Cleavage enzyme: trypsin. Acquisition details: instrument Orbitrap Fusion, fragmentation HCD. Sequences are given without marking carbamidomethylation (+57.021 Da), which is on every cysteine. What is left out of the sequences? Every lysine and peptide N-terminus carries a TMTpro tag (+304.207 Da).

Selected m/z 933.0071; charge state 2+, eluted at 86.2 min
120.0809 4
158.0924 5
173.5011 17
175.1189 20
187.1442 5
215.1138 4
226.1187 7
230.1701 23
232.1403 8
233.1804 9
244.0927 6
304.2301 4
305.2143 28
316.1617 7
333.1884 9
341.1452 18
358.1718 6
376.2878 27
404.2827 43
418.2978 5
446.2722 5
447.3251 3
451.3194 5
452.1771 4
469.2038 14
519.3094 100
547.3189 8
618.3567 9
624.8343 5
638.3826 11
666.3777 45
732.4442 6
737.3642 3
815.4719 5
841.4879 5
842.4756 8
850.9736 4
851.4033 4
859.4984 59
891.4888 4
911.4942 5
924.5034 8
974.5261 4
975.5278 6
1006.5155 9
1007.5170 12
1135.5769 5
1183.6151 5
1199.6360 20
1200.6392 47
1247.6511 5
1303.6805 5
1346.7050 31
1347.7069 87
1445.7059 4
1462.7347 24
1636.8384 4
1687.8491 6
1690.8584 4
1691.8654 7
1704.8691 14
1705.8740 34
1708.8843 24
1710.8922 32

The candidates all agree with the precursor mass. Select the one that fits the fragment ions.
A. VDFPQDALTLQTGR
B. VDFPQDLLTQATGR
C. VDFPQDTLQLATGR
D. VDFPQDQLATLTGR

Answer: D, VDFPQDQLATLTGR.

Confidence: confident
Annotation: immonium F at 120.0809; y1-NH3+ at 158.0924; y1+ at 175.1189; y2-NH3+ at 215.1138; internal PQ at 226.1187; y2+ at 232.1403; internal QD at 244.0927; cleaved tag at 305.2143; y3-NH3+ at 316.1617; y3+ at 333.1884; internal PQD at 341.1452; a1+ at 376.2878; b1+ at 404.2827; y4+ at 446.2722; internal PQDQ at 469.2038; b2+ at 519.3094; y5+ at 547.3189; y6+ at 618.3567; a3+ at 638.3826; b3+ at 666.3777; y8-H2O+ at 841.4879; y8-NH3+ at 842.4756; y8+ at 859.4984; b5+ at 891.4888; y9+ at 974.5261; b6+ at 1006.5155; y11+ at 1199.6360; b8+ at 1247.6511; y12+ at 1346.7050